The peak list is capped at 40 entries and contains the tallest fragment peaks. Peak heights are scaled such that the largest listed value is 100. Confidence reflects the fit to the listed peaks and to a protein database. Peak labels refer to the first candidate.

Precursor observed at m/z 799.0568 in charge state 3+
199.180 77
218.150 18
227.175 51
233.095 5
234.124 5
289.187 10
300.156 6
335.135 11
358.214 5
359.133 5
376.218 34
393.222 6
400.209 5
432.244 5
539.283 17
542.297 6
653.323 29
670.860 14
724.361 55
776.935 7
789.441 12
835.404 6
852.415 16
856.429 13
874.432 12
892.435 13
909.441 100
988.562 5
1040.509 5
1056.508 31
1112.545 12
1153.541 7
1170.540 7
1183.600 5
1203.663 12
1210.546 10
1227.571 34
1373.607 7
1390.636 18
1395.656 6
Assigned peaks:
218.15	y2 +AK
289.19	y3 +A
376.22	y4 +S
539.28	y5 +Y
653.32	y6 +N
724.36	y7 +A
852.42	y8 +Q
909.44	y9 +G
1056.51	y10 +F
1227.57	y12 +GN
1390.64	y13 +Y
227.18	b2 +II
358.21	b3 +M
892.44	b9
1210.55	y12-NH3
1373.61	y13-NH3
542.30	b5-H2O
874.43	b9-H2O
199.18	a2
233.10	internal-MT
335.14	internal-YGN
ID: IIMTTSTSGIYGNFGQANYSAAK (confident, 99%)
Modifications: none; Molecular formula: C105H163N27O35S; Calculated monoisotopic mass: 2394.1526 Da; Precursor error: -1.7 ppm; Intensity explained: 80%; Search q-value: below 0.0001; Protein match: Peroxisomal multifunctional enzyme type 2 (NEMVEDRAFT_v1g217427, A7STV7); Protein positions: 147-169; Residues whose order the peaks leave open: T4-G9, G12-N13, A22-K23

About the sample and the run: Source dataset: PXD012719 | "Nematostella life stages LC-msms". The biological material was derived from Nematostella vectensis. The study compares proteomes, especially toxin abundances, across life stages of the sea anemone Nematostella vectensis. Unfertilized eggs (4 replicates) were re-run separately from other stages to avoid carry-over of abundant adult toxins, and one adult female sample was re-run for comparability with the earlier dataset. Digestion: trypsin. The peptide ions were fragmented by HCD; the mass spectrometer was Q Exactive.